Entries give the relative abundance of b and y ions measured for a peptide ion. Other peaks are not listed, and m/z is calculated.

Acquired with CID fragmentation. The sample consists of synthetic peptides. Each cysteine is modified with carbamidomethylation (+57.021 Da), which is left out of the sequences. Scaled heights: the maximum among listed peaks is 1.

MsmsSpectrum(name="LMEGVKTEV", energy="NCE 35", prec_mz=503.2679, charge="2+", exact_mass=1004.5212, mz_values=[761.40,632.36,245.13,476.27,444.73,888.45,374.17,530.26,446.73,431.20,575.34,759.41,381.21,658.36,892.44,348.18,247.13,380.21], intensity_values=[1.00,0.34,0.32,0.27,0.23,0.19,0.15,0.12,0.10,0.07,0.05,0.05,0.04,0.04,0.04,0.03,0.01,0.01], ann=["y7","y6","b2","y4","b8++","b8","b3","b5","y8++","b4","y5","b7","y7++","b6","y8","y3","y2","b7++"])

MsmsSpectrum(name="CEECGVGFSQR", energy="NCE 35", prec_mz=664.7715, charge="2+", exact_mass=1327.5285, mz_values=[594.30,390.21,735.24,910.42,1039.46,750.39,419.12,939.33,290.08,537.28,579.15,693.37,792.27,636.18,1154.42,303.18,1026.37,520.23], intensity_values=[1.00,0.33,0.32,0.31,0.31,0.29,0.17,0.17,0.16,0.13,0.10,0.09,0.06,0.05,0.04,0.03,0.03,0.02], ann=["y5","y3","b6","y8","y9","y7","b3","b8","b2","y4","b4","y6","b7","b5","b10","y2","b9","y9++"])

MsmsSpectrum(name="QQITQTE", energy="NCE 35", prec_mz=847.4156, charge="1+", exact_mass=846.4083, mz_values=[700.36,599.31,591.30,370.21,478.21,377.17,471.26,719.36], intensity_values=[1.00,0.95,0.49,0.31,0.31,0.15,0.13,0.08], ann=["b6","b5","y5","b3","y4","y3","b4","y6"])

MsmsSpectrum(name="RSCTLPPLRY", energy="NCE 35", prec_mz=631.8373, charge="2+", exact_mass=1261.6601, mz_values=[541.30,618.30,645.37,925.49,1106.57,505.22,451.27,758.46,715.36,859.50,1019.53,548.32,1081.59,358.18,404.17,338.18,510.27,406.71,463.25,553.79,812.41,182.08,430.26,244.14,323.19,379.73,309.66], intensity_values=[1.00,0.90,0.37,0.33,0.22,0.17,0.12,0.12,0.11,0.11,0.10,0.08,0.08,0.07,0.07,0.06,0.06,0.04,0.04,0.04,0.04,0.03,0.03,0.02,0.02,0.02,0.01], ann=["b9++","b5","y5","b8","y9","b4","y3","y6","b6","y7","y8","y4","b9","b6++","b3","y2","y8++","b7++","b8++","y9++","b7","y1","y7++","b2","y5++","y6++","b5++"])

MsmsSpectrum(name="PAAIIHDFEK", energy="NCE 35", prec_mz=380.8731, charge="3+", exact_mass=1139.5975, mz_values=[486.76,522.28,497.75,538.25,353.22,338.16,302.18,359.70,675.31,466.30,394.70,423.22,451.24,169.10,788.39,240.13,147.11,433.23,603.36,718.39,276.16,865.46,901.48], intensity_values=[1.00,0.63,0.44,0.39,0.33,0.30,0.26,0.25,0.21,0.18,0.15,0.15,0.14,0.13,0.13,0.12,0.11,0.08,0.04,0.03,0.02,0.02,0.02], ann=["y8++","y9++","b9++","y4","b4","y5++","b6++","b7++","y5","b5","y6++","y3","y7++","b2","y6","b3","y1","b8++","b6","b7","y2","b8","y7"])

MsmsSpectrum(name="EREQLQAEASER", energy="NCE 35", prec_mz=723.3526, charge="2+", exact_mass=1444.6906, mz_values=[658.83,462.23,984.47,662.31,790.37,1271.59,1160.55,591.27,903.45,1031.51,784.39,855.43,1055.51,1142.54,286.15,391.19,543.25,656.34], intensity_values=[1.00,0.52,0.43,0.29,0.24,0.24,0.19,0.14,0.14,0.14,0.10,0.10,0.10,0.10,0.05,0.05,0.05,0.05], ann=["y11++","y4","b8","y6","y7","b11","y10","y5","y8","y9","b6","b7","b9","b10","b2","y3","b4","b5"])

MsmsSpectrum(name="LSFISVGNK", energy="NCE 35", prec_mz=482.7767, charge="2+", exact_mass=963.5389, mz_values=[764.43,504.28,382.72,617.36,201.12,461.28,851.46,417.25,318.18,348.19,261.16,647.38,704.40,548.31,818.44,147.11,209.13], intensity_values=[1.00,0.76,0.52,0.47,0.29,0.29,0.21,0.19,0.16,0.16,0.10,0.09,0.07,0.05,0.02,0.01,0.01], ann=["y7","y5","y7++","y6","b2","b4","y8","y4","y3","b3","y2","b6","b7","b5","b8","y1","y4++"])

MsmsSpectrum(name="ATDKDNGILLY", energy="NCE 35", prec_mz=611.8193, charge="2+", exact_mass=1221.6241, mz_values=[521.33,928.47,815.39,464.74,295.17,1041.56,408.25,182.08,645.28,416.21,1050.55,531.24,702.31,576.30,578.35], intensity_values=[1.00,0.82,0.42,0.41,0.24,0.22,0.17,0.06,0.05,0.04,0.04,0.02,0.02,0.01,0.01], ann=["y4","b9","b8","b9++","y2","b10","y3","y1","b6","b4","y9","b5","b7","y10++","y5"])

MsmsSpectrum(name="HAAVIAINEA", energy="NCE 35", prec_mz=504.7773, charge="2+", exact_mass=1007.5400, mz_values=[460.25,676.41,333.14,563.33,492.29,790.46,395.73,446.22,338.71,379.21,517.26,630.35,219.10], intensity_values=[1.00,0.39,0.19,0.15,0.12,0.10,0.08,0.08,0.04,0.04,0.04,0.03,0.02], ann=["b9++","b7","y3","b6","b5","b8","b8++","y4","b7++","b4","y5","y6","y2"])